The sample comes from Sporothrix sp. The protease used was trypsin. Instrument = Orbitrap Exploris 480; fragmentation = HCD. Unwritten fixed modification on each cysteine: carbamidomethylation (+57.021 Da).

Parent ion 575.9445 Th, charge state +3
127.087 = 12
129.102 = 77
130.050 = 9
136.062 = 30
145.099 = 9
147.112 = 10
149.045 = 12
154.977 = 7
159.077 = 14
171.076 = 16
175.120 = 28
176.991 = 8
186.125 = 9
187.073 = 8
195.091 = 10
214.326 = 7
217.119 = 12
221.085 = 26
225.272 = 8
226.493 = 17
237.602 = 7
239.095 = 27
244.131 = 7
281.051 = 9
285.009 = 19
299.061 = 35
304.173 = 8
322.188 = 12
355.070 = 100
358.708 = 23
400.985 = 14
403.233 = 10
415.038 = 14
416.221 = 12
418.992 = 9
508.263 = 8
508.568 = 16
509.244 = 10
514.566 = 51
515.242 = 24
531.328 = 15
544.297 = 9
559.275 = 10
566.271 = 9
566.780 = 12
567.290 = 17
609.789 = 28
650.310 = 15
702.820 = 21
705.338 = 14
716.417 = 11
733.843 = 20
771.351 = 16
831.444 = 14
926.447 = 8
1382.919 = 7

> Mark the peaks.
y1+ 175.120
b3-H2O+ 304.173
b3+ 322.188
y6++ 358.708
y3+ 403.233
y7++ 416.221
y9++ 509.244
y4+ 531.328
y11++ 566.271
y12++ 609.789
y14++ 702.820
y6+ 716.417
y15++ 771.351
y7+ 831.444

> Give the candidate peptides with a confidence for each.
1. ALHGESGGGEDGQKVER 99%